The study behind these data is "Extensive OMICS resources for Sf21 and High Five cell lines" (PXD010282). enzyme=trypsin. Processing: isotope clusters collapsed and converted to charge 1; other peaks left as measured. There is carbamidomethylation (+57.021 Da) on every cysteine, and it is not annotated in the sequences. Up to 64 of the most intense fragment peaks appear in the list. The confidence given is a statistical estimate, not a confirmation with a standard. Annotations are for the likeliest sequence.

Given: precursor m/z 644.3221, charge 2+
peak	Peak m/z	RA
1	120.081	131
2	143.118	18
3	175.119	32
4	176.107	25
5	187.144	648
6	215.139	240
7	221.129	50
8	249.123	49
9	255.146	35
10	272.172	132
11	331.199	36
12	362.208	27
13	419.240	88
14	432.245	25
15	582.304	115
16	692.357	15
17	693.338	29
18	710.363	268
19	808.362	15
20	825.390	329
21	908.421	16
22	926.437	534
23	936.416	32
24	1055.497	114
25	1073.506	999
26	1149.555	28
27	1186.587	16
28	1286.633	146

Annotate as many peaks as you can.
{"120.08": "imm(F)", "175.12": "y1", "187.14": "a2", "215.14": "b2", "221.13": "int FT-28", "249.12": "int FT", "255.15": "y2-17", "272.17": "y2", "362.21": "b3", "419.24": "y3", "582.30": "y4", "693.34": "y5-17", "710.36": "y5", "808.36": "y6-17", "825.39": "y6", "908.42": "y7-18", "926.44": "y7", "1055.50": "y8-18", "1073.51": "y8", "1186.59": "y9"}

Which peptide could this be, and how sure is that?
TLFTDQYFPR
Confidence: 99%

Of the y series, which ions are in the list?
y1, y2, y3, y4, y5, y6, y7, y8 and y9.

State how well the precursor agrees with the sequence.
From the calculated m/z, 644.3220, an error of +0.1 ppm follows.